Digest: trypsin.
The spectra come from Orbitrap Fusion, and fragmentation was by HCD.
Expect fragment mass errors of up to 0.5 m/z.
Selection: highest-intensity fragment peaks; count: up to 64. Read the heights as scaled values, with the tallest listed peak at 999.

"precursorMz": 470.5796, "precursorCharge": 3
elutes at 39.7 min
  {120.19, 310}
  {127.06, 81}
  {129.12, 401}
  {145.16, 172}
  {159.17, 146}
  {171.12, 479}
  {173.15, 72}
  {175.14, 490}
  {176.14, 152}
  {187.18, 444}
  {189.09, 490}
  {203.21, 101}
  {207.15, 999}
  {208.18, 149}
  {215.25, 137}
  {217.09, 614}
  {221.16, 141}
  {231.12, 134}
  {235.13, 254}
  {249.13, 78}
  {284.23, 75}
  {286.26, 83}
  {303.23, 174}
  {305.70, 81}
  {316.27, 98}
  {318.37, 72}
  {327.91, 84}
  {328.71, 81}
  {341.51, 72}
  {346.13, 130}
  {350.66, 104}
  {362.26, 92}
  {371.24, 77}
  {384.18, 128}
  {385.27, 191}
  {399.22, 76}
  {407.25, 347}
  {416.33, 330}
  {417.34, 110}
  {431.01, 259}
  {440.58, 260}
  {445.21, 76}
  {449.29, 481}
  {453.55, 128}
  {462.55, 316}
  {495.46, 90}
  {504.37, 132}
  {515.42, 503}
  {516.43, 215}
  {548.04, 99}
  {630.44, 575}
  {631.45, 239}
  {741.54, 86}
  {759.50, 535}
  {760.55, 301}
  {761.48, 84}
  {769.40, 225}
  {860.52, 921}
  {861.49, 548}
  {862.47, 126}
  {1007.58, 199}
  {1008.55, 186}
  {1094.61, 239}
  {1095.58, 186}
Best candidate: TDVSFTEDVLKR
ID confidence: 99%
Alternative assignments: none
Formula: C61H100N16O22
Monoisotopic mass: 1408.7198 Da
Error: -2.0 ppm
Intensity explained: 53%
Bonds covered: 10 of 11
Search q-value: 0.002
Order not fixed by the main ion series: T1-D2
Fragment assignments: {"immonium F": 120.19, "y1": 175.14, "a2": 189.09, "b2": 217.09, "y2-17": 286.26, "y2": 303.23, "b3": 316.27, "y6-18^2": 371.24, "b4-18": 385.27, "y3-17": 399.22, "y3": 416.33, "y3+i": 417.34, "y7^2": 431.01, "y8-18^2": 495.46, "y8^2": 504.37, "y4": 515.42, "y4+i": 516.43, "y9^2": 548.04, "y5": 630.44, "y5+i": 631.45, "y6": 759.50, "y6+i": 760.55, "y7": 860.52, "y7+i": 861.49, "y8": 1007.58, "y9": 1094.61, "y9+i": 1095.58}